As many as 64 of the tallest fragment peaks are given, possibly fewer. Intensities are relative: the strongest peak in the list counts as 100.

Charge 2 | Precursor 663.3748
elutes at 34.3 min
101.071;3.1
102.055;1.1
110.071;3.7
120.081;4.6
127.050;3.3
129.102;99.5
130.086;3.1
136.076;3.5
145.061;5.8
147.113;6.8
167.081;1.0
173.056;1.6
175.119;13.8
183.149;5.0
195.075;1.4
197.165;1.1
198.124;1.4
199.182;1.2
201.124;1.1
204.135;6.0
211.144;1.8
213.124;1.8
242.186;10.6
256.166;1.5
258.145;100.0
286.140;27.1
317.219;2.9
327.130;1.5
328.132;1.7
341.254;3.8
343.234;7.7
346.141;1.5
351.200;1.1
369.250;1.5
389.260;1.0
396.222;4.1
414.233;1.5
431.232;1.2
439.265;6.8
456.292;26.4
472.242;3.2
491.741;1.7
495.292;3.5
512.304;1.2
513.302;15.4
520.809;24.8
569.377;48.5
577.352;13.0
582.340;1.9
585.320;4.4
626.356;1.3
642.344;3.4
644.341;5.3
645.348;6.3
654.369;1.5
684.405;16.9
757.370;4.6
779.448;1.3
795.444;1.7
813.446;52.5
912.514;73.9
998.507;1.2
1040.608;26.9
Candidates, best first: {"[Carbamidomethyl]-DLKVEDIPLAR": "50%", "D[Carbamidomethyl]LKVEDIPLAR": "40%"}
The doubt is over which residue is modified.
From protein: Apolipoprotein B-100 (APOB, P04114) | Location: 2695-2705 | Organism: Homo sapiens
Fragment annotation (best match): [(102.055, "E immonium"), (145.061, "a1"), (173.056, "b1"), (175.119, "y1"), (183.149, "internal IP-28"), (211.144, "internal IP"), (242.186, "internal LK"), (258.145, "a2"), (286.140, "b2"), (341.254, "internal LKV"), (396.222, "b3-18"), (414.233, "b3"), (439.265, "y4-17"), (456.292, "y4"), (472.242, "internal KVED"), (495.292, "b4-18"), (513.302, "b4"), (520.809, "y9^2"), (569.377, "y5"), (577.352, "y10^2"), (642.344, "b5"), (654.369, "p-18^2"), (684.405, "y6"), (757.370, "b6"), (813.446, "y7"), (912.514, "y8"), (1040.608, "y9")]

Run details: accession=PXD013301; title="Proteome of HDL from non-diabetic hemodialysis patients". Derived from Homo sapiens. Conditions of this sample: material: HDL from plasma; clinical group: hemodialysis, non-diabetic. The sample was digested using trypsin. Spectrometer: Q Exactive.